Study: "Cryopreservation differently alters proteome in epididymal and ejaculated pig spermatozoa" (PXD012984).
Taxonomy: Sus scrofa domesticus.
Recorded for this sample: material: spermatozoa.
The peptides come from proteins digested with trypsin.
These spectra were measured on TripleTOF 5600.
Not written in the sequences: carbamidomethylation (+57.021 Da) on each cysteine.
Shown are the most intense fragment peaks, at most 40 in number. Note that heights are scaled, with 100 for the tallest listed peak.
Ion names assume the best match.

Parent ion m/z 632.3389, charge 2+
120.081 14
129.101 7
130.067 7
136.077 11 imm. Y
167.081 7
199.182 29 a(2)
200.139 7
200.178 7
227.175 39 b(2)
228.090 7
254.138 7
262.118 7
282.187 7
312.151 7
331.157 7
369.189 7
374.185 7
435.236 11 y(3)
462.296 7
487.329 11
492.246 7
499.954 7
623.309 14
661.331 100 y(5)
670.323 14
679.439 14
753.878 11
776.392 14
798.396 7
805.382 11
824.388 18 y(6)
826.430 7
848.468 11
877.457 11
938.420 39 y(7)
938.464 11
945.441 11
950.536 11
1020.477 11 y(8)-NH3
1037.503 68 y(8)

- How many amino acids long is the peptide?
  The peptide has 10 residues.

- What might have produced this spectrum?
  LLVNYPEPYR [very strong, 99%]

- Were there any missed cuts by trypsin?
  No missed sites.

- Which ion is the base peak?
  The ion y(5) gives the peak at m/z 661.331; it corresponds to the last 5 residues (PEPYR), charge 1+.